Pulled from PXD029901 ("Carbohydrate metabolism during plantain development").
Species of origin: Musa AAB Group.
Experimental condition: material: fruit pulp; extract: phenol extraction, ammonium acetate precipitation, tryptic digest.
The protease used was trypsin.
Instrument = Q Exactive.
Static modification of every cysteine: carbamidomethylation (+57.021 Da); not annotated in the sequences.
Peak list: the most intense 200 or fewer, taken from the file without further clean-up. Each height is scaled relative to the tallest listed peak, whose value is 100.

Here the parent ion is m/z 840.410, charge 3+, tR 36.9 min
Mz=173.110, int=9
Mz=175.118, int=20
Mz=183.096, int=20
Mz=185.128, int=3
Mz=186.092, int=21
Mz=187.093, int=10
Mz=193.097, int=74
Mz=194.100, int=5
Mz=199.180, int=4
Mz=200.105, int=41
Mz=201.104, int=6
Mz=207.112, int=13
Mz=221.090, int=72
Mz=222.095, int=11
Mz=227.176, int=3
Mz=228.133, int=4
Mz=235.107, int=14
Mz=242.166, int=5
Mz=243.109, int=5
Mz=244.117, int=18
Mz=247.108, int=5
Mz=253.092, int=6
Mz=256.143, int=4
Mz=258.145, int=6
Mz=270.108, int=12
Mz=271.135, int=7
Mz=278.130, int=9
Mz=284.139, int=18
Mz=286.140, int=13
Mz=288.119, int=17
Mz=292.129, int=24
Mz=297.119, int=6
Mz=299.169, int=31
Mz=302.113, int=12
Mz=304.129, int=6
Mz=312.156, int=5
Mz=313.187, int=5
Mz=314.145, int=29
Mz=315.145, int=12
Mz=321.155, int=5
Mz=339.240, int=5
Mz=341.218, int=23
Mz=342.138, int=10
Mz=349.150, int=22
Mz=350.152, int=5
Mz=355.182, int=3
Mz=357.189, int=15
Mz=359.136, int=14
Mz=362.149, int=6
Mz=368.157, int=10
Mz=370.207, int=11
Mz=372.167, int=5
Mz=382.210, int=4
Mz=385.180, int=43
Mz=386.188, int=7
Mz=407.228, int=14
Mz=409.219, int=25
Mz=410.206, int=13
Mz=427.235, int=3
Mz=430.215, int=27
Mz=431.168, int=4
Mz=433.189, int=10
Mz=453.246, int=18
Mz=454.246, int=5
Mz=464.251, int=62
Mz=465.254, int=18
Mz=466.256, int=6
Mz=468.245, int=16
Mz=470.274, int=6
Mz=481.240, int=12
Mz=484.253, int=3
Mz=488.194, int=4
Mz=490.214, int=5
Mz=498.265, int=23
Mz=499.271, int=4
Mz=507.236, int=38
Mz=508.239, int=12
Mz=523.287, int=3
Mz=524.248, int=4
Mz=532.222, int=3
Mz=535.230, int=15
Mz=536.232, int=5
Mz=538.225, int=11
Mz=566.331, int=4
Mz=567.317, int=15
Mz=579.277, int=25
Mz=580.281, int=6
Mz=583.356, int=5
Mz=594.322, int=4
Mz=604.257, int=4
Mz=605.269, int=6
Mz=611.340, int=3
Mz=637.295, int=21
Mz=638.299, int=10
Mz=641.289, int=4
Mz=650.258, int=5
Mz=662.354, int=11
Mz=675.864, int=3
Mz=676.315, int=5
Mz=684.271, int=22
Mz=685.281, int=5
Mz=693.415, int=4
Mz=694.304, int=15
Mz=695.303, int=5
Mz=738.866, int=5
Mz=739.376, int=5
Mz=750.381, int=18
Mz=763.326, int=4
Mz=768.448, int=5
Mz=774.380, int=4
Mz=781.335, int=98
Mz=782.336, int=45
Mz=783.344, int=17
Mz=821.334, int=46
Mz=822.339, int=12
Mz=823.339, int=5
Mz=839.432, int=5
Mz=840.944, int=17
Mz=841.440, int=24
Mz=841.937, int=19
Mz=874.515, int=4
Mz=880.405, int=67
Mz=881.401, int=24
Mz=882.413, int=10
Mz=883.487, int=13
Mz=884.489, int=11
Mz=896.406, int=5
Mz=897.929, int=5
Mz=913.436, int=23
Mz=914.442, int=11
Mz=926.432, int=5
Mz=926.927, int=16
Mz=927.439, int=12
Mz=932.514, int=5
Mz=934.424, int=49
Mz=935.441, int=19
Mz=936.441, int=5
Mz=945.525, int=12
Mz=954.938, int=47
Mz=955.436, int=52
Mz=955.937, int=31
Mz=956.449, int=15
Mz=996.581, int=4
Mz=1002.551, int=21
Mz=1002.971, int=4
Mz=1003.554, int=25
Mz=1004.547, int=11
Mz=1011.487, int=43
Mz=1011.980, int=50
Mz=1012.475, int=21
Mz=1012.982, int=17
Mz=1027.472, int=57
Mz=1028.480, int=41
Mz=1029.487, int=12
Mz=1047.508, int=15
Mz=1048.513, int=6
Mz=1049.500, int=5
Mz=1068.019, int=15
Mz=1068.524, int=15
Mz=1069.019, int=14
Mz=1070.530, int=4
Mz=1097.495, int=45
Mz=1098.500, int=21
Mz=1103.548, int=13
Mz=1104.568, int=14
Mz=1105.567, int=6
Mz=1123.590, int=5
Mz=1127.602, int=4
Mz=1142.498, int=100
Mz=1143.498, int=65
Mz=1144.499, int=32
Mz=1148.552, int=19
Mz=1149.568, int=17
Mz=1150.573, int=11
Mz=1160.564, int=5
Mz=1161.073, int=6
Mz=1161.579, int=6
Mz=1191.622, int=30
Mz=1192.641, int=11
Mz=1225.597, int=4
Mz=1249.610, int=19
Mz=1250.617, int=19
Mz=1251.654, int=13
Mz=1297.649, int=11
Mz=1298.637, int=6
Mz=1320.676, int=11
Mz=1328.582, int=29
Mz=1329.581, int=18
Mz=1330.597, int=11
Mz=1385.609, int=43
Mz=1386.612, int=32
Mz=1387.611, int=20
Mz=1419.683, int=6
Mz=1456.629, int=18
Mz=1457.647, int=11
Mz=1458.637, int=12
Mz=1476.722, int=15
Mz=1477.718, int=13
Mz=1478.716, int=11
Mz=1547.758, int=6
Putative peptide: AQNAILGGCSAGGLTTILHCDSFR
Chance of being right: 0.99
Modified residues: only the fixed ones
Elemental formula: C105H171N33O35S2
Matched intensity: 27%
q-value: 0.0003
Source protein: Pectin acetylesterase (GSMUA_47600.1, A0A804JT62)
Protein positions: 167-190
Observed mass: 2518.208 Da
Fragment matches: y1 = 175.118 | b2 = 200.105 | LGG internal = 228.133 | b3-NH3 = 297.119 | NAI internal = 299.169 | b3 = 314.145 | b3 isotope = 315.145 | ILGG internal = 341.218 | a4 = 357.189 | b4-NH3 = 368.157 | b4 = 385.180 | y3 = 409.219 | a5 = 470.274 | b5-NH3 = 481.240 | b5 = 498.265 | b5 isotope = 499.271 | y4 = 524.248 | a6 = 583.356 | b6-NH3 = 594.322 | b6 = 611.340 | y5 = 684.271 | y13++ = 738.866 | y14++ = 774.380 | y6 = 821.334 | y6 isotope = 822.339 | y6 2nd isotope = 823.339 | y16++ = 897.929 | y17++ = 926.432 | y7 = 934.424 | y18++ = 954.938 | y18++ isotope = 955.436 | y18++ 2nd isotope = 955.937 | y19-NH3++ = 1002.971 | y19++ = 1011.487 | y8 = 1047.508 | y8 isotope = 1048.513 | y20++ = 1068.019 | y20++ isotope = 1068.524 | y20++ 2nd isotope = 1069.019 | y21++ = 1103.548 | y9 = 1148.552 | y22++ = 1160.564 | y22++ isotope = 1161.073 | y22++ 2nd isotope = 1161.579 | y10 = 1249.610 | y10 isotope = 1250.617 | y12 = 1419.683 | y13 = 1476.722 | y13 isotope = 1477.718 | y13 2nd isotope = 1478.716 | y14 = 1547.758